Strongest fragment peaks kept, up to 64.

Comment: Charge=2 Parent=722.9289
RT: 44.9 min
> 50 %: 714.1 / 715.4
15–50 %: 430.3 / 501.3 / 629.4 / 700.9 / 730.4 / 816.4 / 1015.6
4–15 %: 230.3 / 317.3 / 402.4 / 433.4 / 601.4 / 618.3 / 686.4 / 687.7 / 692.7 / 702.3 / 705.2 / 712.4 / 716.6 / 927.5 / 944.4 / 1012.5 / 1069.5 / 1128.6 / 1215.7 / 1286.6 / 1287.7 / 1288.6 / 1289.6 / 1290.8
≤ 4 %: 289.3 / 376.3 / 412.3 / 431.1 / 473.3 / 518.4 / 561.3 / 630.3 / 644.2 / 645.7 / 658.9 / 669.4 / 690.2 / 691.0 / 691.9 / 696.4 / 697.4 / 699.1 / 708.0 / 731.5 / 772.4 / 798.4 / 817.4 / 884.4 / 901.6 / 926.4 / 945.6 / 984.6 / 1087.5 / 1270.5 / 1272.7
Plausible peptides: {"[+229.1629]-SLAQTPGQGK[+229.1629]": "almost certain"}
Modified residues: a TMT 6/10/11-plex tag on the N-terminus and a TMT 6/10/11-plex tag on K10
Monoisotopic mass: 1443.8451 Da
Precursor error: -1.3 ppm
Bond coverage: 9 of 9
Protein match: Protein piccolo (Pclo, Q9QYX7)
Protein positions: 328-337
Taxon: Mus musculus
Observed mass: 1443.843 Da
Order not shown by the fragments: none
Fragment matches: {"y5": 715.4, "precursor-H2O++": 714.1, "b4": 629.4, "b5": 730.4, "y6": 816.4, "b3": 501.3, "y8": 1015.6, "b2": 430.3, "y7": 944.4, "y2": 433.4, "a5": 702.3, "b1": 317.3, "y7-NH3": 927.5, "b8": 1012.5, "y9": 1128.6, "y4": 618.3, "b5-H2O": 712.4, "a2": 402.4, "b9": 1069.5, "y3": 561.3, "y1": 376.3, "b4 isotope": 630.3, "y7-H2O": 926.4, "a3": 473.3, "y6 isotope": 817.4, "b2-H2O": 412.3, "b7": 884.4, "b5 isotope": 731.5, "y6-H2O": 798.4, "b2 isotope": 431.1, "y7 isotope": 945.6}

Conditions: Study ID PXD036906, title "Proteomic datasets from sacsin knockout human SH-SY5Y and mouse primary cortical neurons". The sample originates from Mus musculus. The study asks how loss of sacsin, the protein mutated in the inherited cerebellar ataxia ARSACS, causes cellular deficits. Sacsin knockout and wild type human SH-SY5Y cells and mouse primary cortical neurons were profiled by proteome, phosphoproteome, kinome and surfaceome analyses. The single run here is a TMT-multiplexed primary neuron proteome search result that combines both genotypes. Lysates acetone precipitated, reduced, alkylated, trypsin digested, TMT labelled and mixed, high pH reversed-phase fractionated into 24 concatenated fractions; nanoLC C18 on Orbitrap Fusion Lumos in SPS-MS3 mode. Digestion of the proteins employed trypsin. The peptide ions were fragmented by CID. Fragment m/z values are accurate only to about 0.5.